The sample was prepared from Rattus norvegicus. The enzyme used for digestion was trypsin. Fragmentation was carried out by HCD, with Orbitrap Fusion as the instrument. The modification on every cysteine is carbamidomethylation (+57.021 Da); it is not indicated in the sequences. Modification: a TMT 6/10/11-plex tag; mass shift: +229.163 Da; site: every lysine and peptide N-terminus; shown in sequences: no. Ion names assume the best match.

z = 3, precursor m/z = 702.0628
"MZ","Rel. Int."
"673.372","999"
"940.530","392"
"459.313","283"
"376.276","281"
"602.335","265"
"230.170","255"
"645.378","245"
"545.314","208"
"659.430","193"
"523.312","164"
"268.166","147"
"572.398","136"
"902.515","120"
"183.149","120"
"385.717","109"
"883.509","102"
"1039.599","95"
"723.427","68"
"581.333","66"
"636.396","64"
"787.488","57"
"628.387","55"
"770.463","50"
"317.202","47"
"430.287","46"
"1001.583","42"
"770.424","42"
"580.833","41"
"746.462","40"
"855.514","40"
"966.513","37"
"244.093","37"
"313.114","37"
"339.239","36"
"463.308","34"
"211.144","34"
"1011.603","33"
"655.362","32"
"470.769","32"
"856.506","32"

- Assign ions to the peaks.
  376.276 → y1+
523.312 → y2+
636.396 → y3+
723.427 → y4+
966.513 → y6+
317.202 → b1+
430.287 → b2+
545.314 → b3+
602.335 → b4+
673.372 → b5+
770.424 → b6+
883.509 → b7+
940.530 → b8+
1039.599 → b9+
459.313 → y2-CH4SO+
572.398 → y3-CH4SO+
659.430 → y4-CH4SO+
787.488 → y5-CH4SO+
902.515 → y6-CH4SO+
1001.583 → y7-CH4SO+
655.362 → b5-H2O+
645.378 → a5+
855.514 → a7+
1011.603 → a9+
183.149 → internal PI-CO
211.144 → internal PI
244.093 → internal DQ
268.166 → internal PIG
581.333 → internal PIGVVD
230.170 → cleaved tag

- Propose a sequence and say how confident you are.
  SLDGAPIGVVDQSLM(ox)K
Probability correct: 0.99